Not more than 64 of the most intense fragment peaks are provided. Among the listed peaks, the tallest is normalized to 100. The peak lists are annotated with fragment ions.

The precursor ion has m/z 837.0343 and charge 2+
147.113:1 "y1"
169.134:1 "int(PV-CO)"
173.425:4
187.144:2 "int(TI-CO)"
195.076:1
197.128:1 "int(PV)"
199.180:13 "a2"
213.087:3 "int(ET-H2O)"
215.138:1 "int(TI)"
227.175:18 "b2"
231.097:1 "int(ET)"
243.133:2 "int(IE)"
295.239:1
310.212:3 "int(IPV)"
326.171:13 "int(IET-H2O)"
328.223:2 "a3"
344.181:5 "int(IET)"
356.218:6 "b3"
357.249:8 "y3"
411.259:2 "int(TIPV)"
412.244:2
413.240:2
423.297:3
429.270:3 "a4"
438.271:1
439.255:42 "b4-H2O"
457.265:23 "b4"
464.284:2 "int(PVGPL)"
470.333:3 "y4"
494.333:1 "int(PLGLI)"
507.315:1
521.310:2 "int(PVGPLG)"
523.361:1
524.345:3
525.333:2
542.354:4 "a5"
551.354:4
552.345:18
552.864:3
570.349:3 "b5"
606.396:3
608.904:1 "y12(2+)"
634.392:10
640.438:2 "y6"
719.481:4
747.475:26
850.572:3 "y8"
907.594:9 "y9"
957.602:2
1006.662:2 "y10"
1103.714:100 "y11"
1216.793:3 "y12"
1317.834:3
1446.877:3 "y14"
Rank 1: IIETIPVGPLGLIPLK (prob. 0.99)
Modifications: none | Molecular formula: C81H141N17O20 | Calculated mass: 1672.0539 Da | Precursor mass error: +0.1 ppm | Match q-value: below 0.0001 | Observed mass: 1672.054 Da

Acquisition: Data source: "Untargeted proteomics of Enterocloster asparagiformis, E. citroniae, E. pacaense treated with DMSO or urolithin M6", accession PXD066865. Conditions of this sample: material: cell lysate; treatment: vehicle (DMSO); time: 4 h. Proteolysis: trypsin. Data acquired on Orbitrap Fusion.